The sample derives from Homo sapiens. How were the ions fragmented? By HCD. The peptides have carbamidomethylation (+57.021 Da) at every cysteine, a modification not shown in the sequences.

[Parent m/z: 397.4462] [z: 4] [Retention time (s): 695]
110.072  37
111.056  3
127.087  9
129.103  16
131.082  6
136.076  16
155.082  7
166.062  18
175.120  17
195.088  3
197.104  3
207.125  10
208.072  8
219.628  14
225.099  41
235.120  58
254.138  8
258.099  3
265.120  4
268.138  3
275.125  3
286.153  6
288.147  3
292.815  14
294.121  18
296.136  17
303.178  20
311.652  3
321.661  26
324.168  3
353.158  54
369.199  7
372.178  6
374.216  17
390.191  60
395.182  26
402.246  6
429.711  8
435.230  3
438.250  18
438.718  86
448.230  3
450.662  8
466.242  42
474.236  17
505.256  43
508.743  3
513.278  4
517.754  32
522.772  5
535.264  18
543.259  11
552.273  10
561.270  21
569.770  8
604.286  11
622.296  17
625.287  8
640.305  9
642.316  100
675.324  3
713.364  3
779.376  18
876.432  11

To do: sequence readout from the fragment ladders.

Precursor at m/z 397.4462 and 4+, hence neutral mass 1585.756 Da.

Starting from water plus a proton (19.018), the y series reads from the C-terminus:
y1 175.120: +156.102 = R
y2 303.178: +128.058 = Q
y3 374.216: +71.038 = A
y4 505.256: +131.040 = M
y5 642.316: +137.060 = H
y6 779.376: +137.060 = H
y7 876.432: +97.056 = P
Gap between the last y ion and the whole peptide (MH+): 710.33 = a gap that this step does not resolve

b series, reading in from the N-terminus, initial value a proton (1.007):
b2 225.099: +224.092 = tentatively H + S, order unknown
b3 296.136: +71.037 = A
b4 353.158: +57.022 = G
b5 466.242: +113.084 = L/I
b7 640.305: +174.063 = possibly S + S

Between the cleavages of b 640.305 and y 876.432, by the precursor mass: 71.03 = A

So far the sequence reads [gap 224.092]AGL[gap 174.063]APHHMAQR, with masses in place of the unread parts. Read L as L or I.

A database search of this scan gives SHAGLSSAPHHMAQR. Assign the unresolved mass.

- SH: calculated 224.091, observed 224.092
- SS: calculated 174.064, observed 174.063
Whole peptide: calculated 1585.753 Da, measured 1585.756.

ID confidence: almost certain, 99%
Fragment assignments: 175.120 is y1, 303.178 is y2, 374.216 is y3, 505.256 is y4, 642.316 is y5, 321.661 is y5++, 779.376 is y6, 390.191 is y6++, 876.432 is y7, 438.718 is y7++, 292.815 is y7+++, 474.236 is y8++, 517.754 is y9++, 561.270 is y10++, 225.099 is b2, 296.136 is b3, 353.158 is b4, 466.242 is b5, 640.305 is b7, 286.153 is y2-NH3, 625.287 is y5-NH3, 508.743 is y9-H2O++, 448.230 is b5-H2O, 535.264 is b6-H2O, 622.296 is b7-H2O, 311.652 is b7-H2O++, 197.104 is a2, 268.138 is a3, 438.250 is a5, 207.125 is internal PH-CO, 235.120 is internal PH, 275.125 is internal HH, 372.178 is internal PHH, 110.072 is H immonium